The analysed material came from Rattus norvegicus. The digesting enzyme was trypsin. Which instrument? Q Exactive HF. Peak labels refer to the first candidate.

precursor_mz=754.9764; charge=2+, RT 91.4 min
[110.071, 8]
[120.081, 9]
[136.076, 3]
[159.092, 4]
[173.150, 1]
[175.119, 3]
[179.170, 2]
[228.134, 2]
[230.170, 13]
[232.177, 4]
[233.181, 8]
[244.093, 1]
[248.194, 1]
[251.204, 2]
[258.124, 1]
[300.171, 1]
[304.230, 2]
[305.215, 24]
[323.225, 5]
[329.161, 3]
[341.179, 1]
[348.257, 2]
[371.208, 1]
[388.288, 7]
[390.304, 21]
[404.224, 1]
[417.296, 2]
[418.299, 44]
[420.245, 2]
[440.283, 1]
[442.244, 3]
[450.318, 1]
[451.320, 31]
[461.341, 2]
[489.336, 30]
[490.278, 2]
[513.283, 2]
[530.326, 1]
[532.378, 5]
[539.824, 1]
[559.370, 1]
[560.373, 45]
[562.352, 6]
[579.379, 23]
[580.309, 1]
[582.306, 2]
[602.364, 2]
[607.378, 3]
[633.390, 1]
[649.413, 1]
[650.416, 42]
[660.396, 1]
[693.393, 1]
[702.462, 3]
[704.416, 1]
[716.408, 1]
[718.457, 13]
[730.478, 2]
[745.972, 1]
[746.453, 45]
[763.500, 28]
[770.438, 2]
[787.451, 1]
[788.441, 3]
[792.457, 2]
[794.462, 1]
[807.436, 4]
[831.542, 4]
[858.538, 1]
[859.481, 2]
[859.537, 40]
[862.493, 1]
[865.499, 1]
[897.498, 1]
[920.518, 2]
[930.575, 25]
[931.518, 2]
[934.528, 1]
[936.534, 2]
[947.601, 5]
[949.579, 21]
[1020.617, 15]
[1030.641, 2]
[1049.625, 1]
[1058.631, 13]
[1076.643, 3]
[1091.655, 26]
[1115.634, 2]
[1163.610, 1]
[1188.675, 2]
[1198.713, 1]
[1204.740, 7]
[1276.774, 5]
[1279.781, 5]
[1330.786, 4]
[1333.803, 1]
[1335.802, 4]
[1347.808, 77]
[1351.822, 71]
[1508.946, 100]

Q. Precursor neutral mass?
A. 1507.938 Da = 2 × (m/z − 1.00728).

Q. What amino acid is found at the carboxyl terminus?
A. Lysine (K).

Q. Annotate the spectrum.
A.
451.320 → y1 +K[+304.2071]
579.379 → y2 +Q
650.416 → y3 +A
763.500 → y4 +L
949.579 → y5 +W
1020.617 → y6 +A
1091.655 → y7 +A
418.299 → b1 +[+304.2071]-I
489.336 → b2 +A
560.373 → b3 +A
746.453 → b4 +W
859.537 → b5 +L
930.575 → b6 +A
1058.631 → b7 +Q
562.352 → y2-NH3
633.390 → y3-NH3
390.304 → a1
461.341 → a2
532.378 → a3
718.457 → a4
831.542 → a5
1030.641 → a7
745.972 → parent-H2O^2
1508.946 → parent
258.124 → int(AW)
300.171 → int(WL)
329.161 → int(AAW)
371.208 → int(AWL)
442.244 → int(AAWL)
159.092 → immonium W
305.215 → intact tag

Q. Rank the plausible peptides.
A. [+304.2071]-IAAWLAQK[+304.2071]
How sure: confident, 99%

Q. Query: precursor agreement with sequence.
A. The error is +0.7 ppm relative to the theoretical m/z of 754.9759.

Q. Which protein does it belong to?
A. Cathepsin F (Ctsf, Q499S6), residues 368 to 375.

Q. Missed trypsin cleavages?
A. Missed sites: 0.

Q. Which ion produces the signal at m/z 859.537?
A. The ion at m/z 859.537 is b5, corresponding to the first 5 residues (IAAWL), charge 1+.